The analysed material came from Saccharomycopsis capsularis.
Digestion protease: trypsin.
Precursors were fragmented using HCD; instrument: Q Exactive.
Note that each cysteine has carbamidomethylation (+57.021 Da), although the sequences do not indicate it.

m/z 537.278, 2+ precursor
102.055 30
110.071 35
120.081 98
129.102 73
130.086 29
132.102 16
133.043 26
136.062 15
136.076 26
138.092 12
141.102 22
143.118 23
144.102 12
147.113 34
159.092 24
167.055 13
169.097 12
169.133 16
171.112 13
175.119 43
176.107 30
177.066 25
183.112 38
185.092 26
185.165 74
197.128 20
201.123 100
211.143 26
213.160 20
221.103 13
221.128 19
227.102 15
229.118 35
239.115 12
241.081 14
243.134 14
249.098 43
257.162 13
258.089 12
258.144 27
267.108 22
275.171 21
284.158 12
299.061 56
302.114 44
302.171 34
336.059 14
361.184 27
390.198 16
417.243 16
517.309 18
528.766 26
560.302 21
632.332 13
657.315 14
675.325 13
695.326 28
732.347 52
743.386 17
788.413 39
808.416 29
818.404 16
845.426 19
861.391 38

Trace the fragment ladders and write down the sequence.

Precursor: m/z 537.278; charge: 2+; neutral mass: 1072.541 Da.

y ladder, starting at 19.018 for water plus a proton, read from the C-terminus:
y1 147.113: +128.095 = K
y2 275.171: +128.058 = Q
y3 390.198: +115.027 = D
y5 560.302: +170.104 = a gap consistent with A + V, or G + L/I
y6 675.325: +115.023 = D
y7 732.347: +57.022 = G
y8 845.426: +113.079 = L/I
Difference between MH+ and the last y ion: 228.12 = a gap consistent with D + L/I, or E + V

These singly charged ions give only part of the sequence: <228.12>LGD<170.104>DQK. L stands for leucine or isoleucine, which have the same mass.

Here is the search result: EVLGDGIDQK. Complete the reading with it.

EV weighs 228.111, for the gap of 228.12.
GI weighs 170.106, for the gap of 170.104.
Calculated mass 1072.540 Da; observed 1072.541 Da.

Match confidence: confident, 99%
Peak annotations:
- 201.123: a2
- 129.102: y1-H2O
- 732.347: y7
- 229.118: b2
- 147.113: y1
- 102.055: a1
- 130.086: y1-NH3
- 258.144: y2-NH3
- 528.766: precursor-NH3^2+
- 275.171: y2
- 560.302: y5
- 845.426: y8
- 390.198: y3
- 657.315: y6-H2O
- 675.325: y6
- 257.162: y2-H2O